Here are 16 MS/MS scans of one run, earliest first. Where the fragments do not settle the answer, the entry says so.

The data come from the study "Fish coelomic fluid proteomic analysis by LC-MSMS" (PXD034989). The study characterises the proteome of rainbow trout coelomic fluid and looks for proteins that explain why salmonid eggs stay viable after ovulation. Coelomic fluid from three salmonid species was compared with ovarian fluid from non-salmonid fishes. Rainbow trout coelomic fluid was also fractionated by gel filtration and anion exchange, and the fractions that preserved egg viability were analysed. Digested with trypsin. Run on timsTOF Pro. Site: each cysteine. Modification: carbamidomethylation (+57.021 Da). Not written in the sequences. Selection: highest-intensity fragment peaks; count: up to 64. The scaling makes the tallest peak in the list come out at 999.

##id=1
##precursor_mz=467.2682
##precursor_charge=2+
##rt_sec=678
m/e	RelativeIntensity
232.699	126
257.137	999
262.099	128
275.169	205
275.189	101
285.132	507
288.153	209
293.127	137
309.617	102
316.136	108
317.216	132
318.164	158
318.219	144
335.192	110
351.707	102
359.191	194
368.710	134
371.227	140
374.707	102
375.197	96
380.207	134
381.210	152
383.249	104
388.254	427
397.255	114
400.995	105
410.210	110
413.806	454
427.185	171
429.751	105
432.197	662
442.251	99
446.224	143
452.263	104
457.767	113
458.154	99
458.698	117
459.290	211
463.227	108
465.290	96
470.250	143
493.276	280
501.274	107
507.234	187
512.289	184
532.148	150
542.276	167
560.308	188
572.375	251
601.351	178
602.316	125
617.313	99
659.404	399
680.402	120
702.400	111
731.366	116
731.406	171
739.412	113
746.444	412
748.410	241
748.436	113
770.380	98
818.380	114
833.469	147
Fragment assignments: y3 = 317.216; y5 = 601.351; y6 = 748.410; y6++ = 374.707; b4 = 470.250; b5 = 617.313; b7-NH3 = 770.380; a4 = 442.251
Top candidate: GKFHFIGK (50%)

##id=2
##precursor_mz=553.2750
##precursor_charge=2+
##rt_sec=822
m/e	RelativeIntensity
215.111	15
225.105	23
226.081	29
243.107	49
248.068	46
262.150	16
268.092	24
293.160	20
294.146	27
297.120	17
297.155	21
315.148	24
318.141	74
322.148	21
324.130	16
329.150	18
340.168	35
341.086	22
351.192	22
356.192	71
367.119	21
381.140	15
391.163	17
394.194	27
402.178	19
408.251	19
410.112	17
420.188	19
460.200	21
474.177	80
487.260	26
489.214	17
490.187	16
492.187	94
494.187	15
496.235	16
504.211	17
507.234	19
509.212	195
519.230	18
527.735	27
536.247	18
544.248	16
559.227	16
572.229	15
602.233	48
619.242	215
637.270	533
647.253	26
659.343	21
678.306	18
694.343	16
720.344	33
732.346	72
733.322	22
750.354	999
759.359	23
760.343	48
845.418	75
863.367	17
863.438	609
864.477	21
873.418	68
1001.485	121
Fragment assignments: y2 = 262.150; y4 = 509.212; y5 = 637.270; y6 = 750.354; y7 = 863.438; b2 = 243.107; b3 = 356.192; y4-NH3 = 492.187; y6-H2O = 732.346; y6-NH3 = 733.322; b2-NH3 = 226.081; a2 = 215.111; internal-CS = 248.068; internal-LQC = 402.178; internal-LQCS = 489.214
Top candidate: NQLLQCSSR (95%)

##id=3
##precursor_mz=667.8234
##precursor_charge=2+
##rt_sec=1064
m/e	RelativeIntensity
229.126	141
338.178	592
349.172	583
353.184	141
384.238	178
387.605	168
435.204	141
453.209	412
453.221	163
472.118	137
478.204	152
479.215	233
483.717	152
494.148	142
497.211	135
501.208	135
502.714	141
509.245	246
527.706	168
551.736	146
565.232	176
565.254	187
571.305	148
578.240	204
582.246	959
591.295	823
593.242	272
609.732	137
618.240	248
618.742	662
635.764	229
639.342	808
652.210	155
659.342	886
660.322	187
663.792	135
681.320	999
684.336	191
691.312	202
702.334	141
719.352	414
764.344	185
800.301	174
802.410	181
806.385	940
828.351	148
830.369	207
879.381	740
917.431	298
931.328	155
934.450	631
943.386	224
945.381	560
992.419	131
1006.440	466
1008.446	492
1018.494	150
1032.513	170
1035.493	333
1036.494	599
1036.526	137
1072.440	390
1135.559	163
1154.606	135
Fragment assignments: y3 = 349.172; y5 = 591.295; y6 = 719.352; y7 = 806.385; y8 = 934.450; y9 = 1035.493; y6-NH3 = 702.334; y8-NH3 = 917.431; y9-H2O++ = 509.245
Top candidate: EAVTQSQLEDSK (95%)
Probable co-eluting peptide: NM[+15.9949]QDM[+15.9949]VEDYR (2+, m/z 666.76): y3 = 453.209; y4 = 582.246; y5 = 681.320; y6 = 828.351; y7 = 943.386

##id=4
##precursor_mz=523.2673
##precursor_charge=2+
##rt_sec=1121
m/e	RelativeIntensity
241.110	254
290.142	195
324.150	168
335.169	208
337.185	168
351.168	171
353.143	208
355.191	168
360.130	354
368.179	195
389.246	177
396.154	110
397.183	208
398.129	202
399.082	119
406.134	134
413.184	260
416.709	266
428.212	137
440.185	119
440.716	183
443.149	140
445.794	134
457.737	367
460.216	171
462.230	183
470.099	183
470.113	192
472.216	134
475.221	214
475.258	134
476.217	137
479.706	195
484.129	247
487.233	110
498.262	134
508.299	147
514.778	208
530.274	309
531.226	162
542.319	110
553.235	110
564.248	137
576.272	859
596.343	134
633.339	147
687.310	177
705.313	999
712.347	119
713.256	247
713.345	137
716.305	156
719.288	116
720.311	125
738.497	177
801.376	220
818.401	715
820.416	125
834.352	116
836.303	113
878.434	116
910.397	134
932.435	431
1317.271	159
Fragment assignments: y4 = 475.221; y5 = 576.272; y6 = 705.313; y7 = 818.401; y8 = 932.435; y6-H2O = 687.310; y7-NH3 = 801.376
Top candidate: INLETGENR (95%)

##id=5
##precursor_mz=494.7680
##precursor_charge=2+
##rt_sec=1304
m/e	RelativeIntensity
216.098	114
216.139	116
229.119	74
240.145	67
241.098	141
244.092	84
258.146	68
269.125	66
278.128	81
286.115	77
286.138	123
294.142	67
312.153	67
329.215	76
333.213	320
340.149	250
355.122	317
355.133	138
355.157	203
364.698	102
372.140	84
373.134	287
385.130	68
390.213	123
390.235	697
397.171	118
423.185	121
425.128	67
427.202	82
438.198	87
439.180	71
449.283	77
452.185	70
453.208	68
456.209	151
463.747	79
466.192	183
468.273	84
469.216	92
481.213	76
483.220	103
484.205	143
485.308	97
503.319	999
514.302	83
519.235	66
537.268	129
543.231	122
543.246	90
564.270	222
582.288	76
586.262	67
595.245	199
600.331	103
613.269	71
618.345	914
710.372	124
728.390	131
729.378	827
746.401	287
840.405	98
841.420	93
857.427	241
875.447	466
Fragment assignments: y3 = 333.213; y4 = 390.235; y5 = 503.319; y6 = 618.345; y7 = 746.401; y8 = 875.447; y5-H2O = 485.308; y6-H2O = 600.331; y7-H2O = 728.390; y7-NH3 = 729.378; y7-H2O++ = 364.698; internal-QD-CO = 216.098; internal-DL = 229.119; internal-QD = 244.092; internal-LGS = 258.146; internal-DLG = 286.138; internal-EQD-H2O = 355.122; internal-EQD = 373.134
Top candidate: LEQDLGSVK (98%)

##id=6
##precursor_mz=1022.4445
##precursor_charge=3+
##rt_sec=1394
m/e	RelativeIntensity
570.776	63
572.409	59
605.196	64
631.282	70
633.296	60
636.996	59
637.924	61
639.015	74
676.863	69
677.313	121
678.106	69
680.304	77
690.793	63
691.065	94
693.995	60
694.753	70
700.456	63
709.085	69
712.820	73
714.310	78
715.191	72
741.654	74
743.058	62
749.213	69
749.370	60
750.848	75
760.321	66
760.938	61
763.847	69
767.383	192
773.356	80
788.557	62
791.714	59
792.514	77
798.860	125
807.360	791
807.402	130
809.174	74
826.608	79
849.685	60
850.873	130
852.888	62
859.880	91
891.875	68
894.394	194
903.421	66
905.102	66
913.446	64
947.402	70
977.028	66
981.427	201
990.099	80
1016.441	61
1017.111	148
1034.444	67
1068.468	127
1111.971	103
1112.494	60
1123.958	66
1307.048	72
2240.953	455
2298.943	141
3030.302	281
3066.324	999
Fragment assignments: y7 = 947.402; y8 = 1034.444; b8 = 1016.441
Top candidate: SSQYPCHRSSQYPCHRSSQYPCHR (60%)

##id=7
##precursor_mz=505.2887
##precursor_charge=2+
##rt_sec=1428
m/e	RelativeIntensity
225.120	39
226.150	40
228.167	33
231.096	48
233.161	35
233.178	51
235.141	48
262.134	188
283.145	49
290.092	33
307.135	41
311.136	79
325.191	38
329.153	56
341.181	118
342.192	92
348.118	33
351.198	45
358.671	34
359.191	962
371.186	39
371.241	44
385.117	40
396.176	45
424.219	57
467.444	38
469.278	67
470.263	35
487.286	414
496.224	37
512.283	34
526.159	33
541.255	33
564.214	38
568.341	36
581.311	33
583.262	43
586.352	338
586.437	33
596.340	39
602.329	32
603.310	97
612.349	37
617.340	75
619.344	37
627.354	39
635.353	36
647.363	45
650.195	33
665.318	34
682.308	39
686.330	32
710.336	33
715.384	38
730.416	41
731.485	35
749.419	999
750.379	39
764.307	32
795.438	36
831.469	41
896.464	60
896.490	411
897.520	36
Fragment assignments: y3 = 359.191; y4 = 487.286; y5 = 586.352; y6 = 749.419; y7 = 896.490; b3 = 424.219; y3-H2O = 341.181; y4-H2O = 469.278; y4-NH3 = 470.263; y4-H2O++ = 235.141; y5-H2O = 568.341; b6-H2O = 730.416; a2 = 233.161; internal-FY-CO = 283.145; internal-FY = 311.136
Top candidate: LFYVKPDK (90%)

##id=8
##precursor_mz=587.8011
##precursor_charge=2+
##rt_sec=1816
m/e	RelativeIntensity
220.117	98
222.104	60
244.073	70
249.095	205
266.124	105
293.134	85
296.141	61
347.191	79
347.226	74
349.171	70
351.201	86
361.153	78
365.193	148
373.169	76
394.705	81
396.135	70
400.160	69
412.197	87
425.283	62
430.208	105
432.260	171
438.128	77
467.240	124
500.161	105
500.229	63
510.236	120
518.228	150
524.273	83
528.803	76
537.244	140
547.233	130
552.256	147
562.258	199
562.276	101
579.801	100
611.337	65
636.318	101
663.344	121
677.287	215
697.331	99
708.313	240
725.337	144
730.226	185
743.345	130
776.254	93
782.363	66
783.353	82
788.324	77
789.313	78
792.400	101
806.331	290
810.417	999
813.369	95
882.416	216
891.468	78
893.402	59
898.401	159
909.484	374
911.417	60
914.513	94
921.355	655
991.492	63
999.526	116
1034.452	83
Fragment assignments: y3 = 432.260; y6 = 663.344; y7 = 810.417; y8 = 909.484; b2 = 266.124; b3 = 365.193; b7 = 743.345; y7-H2O = 792.400; y8-H2O = 891.468; b2-NH3 = 249.095; b5-NH3 = 552.256; b7-H2O = 725.337; b8-H2O = 911.417; internal-SSW = 361.153
Top candidate: QHVFGSSWVK (65%)

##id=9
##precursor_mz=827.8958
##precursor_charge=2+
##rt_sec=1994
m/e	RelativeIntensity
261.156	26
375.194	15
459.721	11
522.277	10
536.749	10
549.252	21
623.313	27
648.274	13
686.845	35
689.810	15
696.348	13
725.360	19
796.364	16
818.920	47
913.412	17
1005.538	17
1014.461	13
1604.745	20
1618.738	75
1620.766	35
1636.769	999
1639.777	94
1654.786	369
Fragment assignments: y2 = 261.156; y3 = 375.194; y5 = 623.313; b7++ = 459.721; b8-H2O = 1014.461; parent = 1654.786
Top candidate: [+42.0106]-MKCLTEINFTNNK (65%)

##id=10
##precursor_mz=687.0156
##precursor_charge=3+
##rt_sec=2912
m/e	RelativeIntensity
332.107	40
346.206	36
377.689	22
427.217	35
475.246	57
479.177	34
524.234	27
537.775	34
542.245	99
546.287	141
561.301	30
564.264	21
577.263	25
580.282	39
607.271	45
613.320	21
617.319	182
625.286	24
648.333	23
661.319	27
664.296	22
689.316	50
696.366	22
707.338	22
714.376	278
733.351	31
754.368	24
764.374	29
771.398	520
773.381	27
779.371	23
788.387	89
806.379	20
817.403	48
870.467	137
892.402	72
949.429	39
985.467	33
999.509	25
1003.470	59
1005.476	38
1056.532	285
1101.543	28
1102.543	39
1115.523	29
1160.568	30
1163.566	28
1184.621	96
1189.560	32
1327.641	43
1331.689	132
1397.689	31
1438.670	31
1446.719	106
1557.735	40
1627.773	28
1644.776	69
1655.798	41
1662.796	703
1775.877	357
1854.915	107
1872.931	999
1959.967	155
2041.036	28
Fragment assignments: y3 = 346.206; y4 = 475.246; y5 = 546.287; y6 = 617.319; y7 = 714.376; y8 = 771.398; y9 = 870.467; b6 = 613.320; y7-H2O = 696.366; y8-NH3 = 754.368; y8-NH3++ = 377.689; y9-NH3++ = 427.217; y15-NH3 = 1557.735; y15-NH3++ = 779.371; y16-NH3 = 1644.776; y18-NH3 = 1854.915; b13-NH3 = 1327.641; internal-SED = 332.107; internal-SEDF = 479.177; internal-PLSED = 542.245; internal-PLSEDF = 689.316
Top candidate: VSPLSEDFKGQVGPAAEQAK as its M+1 isotope (90%)

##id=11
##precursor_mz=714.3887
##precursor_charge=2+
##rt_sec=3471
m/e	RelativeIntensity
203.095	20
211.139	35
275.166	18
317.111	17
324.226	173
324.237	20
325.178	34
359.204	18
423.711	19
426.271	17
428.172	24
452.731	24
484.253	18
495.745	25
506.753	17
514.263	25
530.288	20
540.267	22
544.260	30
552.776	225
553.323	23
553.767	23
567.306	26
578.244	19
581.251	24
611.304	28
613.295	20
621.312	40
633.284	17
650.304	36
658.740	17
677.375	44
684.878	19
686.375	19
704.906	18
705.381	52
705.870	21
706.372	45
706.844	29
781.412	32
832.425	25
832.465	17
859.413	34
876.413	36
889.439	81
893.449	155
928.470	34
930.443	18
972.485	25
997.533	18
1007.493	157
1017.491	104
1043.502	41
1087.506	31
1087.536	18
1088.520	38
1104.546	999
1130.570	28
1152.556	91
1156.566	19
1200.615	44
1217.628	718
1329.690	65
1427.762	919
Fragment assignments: y9 = 1007.493; y10 = 1104.546; y10++ = 552.776; y11 = 1217.628; b3 = 324.226; b9 = 972.485; y10-NH3++ = 544.260; parent-H2O++ = 705.381; parent-NH3++ = 705.870; parent = 1427.762
Top candidate: IPLPGTMFDALPR (80%)

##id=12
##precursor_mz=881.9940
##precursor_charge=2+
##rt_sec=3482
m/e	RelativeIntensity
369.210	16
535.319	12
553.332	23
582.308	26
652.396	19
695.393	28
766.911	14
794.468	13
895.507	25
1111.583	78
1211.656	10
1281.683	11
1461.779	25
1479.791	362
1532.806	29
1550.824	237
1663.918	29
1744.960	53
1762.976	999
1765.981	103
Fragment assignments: y12 = 1281.683; y14 = 1479.791; y15 = 1550.824; y16 = 1663.918; y14-H2O = 1461.779; y15-H2O = 1532.806; y15-H2O++ = 766.911; parent = 1762.976
Top candidate: VLAPTLPAANNPTQVTR (90%)

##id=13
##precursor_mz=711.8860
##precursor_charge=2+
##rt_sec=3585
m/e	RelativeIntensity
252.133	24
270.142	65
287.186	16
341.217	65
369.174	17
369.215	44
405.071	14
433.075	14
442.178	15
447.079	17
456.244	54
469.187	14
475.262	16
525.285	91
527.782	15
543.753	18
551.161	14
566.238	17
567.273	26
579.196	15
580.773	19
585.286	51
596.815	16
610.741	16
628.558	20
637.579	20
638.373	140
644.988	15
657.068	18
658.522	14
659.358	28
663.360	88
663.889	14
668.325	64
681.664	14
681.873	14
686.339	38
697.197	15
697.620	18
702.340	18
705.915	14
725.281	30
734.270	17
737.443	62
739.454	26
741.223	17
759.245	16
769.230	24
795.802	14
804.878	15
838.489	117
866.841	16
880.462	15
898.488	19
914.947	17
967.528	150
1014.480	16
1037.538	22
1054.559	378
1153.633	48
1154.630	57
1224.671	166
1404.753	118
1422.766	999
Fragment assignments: no assignments
Top candidate: none found

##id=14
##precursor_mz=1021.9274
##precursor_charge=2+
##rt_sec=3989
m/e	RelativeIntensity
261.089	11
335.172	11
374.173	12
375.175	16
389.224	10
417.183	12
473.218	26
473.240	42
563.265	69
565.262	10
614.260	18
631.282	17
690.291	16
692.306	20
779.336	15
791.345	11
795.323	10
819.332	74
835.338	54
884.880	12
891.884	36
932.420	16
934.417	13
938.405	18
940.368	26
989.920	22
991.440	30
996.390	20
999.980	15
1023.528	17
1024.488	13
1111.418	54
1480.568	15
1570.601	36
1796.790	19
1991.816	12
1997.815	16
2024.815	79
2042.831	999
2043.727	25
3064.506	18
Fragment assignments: y3 = 335.172; y5 = 563.265; y6 = 692.306; y7 = 779.336; y9 = 996.390; b2 = 261.089; b3 = 374.173; b4 = 473.240; b6 = 690.291; b7 = 819.332; b8 = 932.420
Top candidate: MELVGCELNGCSEPMGMK as its M+1 isotope (90%)

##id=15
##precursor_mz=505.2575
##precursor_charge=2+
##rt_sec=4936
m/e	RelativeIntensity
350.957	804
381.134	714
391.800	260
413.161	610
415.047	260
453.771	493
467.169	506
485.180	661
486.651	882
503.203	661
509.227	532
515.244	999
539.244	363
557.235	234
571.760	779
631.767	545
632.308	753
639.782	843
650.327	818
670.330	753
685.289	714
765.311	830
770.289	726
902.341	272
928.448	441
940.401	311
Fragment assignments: y5 = 670.330; b5 = 650.327; b5-H2O = 632.308
Top candidate: ELPYFQGR (45%)

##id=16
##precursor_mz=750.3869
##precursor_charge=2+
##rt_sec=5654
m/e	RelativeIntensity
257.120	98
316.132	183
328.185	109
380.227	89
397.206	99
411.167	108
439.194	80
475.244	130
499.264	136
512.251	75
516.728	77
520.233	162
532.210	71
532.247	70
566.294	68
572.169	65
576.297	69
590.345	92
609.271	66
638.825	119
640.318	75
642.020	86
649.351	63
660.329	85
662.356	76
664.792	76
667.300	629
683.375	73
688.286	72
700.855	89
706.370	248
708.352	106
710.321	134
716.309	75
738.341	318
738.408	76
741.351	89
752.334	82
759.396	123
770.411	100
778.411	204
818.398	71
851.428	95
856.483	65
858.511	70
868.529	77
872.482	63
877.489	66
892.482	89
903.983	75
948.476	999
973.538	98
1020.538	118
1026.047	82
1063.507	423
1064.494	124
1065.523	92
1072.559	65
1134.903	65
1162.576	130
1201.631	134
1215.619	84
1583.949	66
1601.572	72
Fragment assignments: y4 = 520.233; y5 = 667.300; y6 = 738.341; y7 = 851.428; y8 = 948.476; y9 = 1063.507; y9++ = 532.247; y10 = 1162.576; b6 = 649.351; internal-IVD = 328.185; internal-DPLA = 397.206
Top candidate: [-17.0265]-QIIVDPLAFSEER (95%)
Probable co-eluting peptide: WLLDTIVEVADAR (2+, m/z 750.91): y6 = 660.329; y7 = 759.396; y8 = 872.482; y11 = 1201.631